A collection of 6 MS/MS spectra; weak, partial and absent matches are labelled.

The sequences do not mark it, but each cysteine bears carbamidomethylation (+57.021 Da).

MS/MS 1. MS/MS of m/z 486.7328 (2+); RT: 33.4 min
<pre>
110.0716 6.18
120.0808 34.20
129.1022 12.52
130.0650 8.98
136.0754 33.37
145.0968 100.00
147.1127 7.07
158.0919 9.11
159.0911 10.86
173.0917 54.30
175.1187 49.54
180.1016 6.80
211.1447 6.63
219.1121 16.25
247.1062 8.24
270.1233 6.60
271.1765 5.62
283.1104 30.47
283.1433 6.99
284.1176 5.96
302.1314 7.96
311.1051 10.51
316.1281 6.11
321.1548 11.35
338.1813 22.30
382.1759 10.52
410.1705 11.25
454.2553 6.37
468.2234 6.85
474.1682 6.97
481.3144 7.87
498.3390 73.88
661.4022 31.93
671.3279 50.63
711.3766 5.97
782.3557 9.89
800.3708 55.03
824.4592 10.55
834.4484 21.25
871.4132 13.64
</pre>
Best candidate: TAEWFYR
ID confidence: 85%
Backbone bonds with an ion: 5 of 6
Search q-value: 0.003
Order not shown by the fragments: W4-F5
Annotated peaks: y1+ at 175.1187, y2+ at 338.1813, y4+ at 671.3279, y5+ at 800.3708, y6+ at 871.4132, b2+ at 173.0917, b3+ at 302.1314, y1-NH3+ at 158.0919, y2-NH3+ at 321.1548, y3-NH3+ at 468.2234, y5-H2O+ at 782.3557, a2+ at 145.0968, internal EW at 316.1281, imm F at 120.0808, imm Y at 136.0754, imm W at 159.0911

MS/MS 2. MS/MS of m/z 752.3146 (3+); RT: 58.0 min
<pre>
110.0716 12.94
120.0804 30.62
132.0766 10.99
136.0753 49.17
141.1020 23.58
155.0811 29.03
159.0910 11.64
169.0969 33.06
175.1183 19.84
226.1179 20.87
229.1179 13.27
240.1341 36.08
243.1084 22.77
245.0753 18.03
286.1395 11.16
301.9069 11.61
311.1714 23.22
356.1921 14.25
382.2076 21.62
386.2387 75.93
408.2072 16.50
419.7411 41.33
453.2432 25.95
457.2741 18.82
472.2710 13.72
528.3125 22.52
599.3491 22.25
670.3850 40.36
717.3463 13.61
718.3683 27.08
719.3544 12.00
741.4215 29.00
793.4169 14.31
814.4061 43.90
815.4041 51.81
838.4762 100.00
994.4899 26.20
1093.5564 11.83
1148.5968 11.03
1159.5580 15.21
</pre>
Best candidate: none found

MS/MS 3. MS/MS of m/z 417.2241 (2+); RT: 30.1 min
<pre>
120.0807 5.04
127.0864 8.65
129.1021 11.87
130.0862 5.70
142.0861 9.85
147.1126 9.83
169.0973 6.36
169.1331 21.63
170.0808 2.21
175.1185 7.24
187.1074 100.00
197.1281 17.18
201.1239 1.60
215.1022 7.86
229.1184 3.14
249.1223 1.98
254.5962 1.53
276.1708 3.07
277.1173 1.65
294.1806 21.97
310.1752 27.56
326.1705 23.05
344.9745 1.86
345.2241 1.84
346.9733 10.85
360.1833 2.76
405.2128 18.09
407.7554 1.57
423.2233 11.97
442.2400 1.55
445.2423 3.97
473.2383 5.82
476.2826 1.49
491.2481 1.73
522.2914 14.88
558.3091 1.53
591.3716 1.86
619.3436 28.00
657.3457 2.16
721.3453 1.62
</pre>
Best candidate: DVPVEFK
ID confidence: 85%
Backbone bonds with an ion: 5 of 6
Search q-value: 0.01
Order not shown by the fragments: D1-V2
Annotated peaks: y1+ at 147.1126, y2+ at 294.1806, y3+ at 423.2233, y4+ at 522.2914, y5+ at 619.3436, y5++ at 310.1752, b2+ at 215.1022, y1-H2O+ at 129.1021, y1-NH3+ at 130.0862, y2-H2O+ at 276.1708, y3-H2O+ at 405.2128, a2+ at 187.1074, internal VP-CO at 169.1331, internal VP at 197.1281, internal VE-CO at 201.1239, internal VE at 229.1184, internal EF-CO at 249.1223, internal EF at 277.1173, internal PVE at 326.1705, internal PVEF at 473.2383, imm F at 120.0807

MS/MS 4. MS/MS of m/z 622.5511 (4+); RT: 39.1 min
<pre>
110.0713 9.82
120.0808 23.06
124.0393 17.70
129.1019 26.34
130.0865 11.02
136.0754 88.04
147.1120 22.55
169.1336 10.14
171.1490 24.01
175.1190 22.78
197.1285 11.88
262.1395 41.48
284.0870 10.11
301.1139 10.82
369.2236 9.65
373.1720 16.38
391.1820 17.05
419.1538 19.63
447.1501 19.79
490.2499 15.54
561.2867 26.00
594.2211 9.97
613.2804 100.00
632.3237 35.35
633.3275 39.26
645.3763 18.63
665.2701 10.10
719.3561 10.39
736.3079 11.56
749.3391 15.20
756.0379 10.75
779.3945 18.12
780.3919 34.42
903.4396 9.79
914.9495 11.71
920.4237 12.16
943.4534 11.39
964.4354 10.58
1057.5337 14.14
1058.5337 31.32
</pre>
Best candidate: not identified

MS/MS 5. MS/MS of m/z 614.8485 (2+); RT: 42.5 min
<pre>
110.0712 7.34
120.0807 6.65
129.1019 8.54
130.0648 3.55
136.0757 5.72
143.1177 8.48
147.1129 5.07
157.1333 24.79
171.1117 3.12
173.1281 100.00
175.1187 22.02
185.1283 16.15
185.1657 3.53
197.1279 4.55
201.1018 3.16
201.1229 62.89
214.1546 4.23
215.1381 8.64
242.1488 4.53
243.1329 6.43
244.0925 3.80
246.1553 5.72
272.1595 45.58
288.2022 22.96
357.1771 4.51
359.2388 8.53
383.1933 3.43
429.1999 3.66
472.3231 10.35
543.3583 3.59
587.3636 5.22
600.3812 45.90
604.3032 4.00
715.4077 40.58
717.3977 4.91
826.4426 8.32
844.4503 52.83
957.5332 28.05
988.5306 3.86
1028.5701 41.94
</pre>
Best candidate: unidentified

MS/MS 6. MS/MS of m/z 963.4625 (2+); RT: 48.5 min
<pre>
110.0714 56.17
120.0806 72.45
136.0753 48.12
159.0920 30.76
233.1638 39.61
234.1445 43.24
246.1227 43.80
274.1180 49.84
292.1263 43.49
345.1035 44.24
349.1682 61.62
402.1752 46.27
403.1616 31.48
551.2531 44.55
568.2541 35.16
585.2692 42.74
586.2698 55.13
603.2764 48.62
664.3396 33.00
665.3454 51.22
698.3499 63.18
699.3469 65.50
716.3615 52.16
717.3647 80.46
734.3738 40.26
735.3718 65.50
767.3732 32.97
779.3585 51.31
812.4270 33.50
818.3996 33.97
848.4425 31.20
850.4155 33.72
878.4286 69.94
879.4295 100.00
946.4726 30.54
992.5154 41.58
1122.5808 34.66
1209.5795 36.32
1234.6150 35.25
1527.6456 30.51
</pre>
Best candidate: no peptide assigned

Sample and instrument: Protease: trypsin. Mass spectrometer: Q Exactive. Fragmentation method: HCD.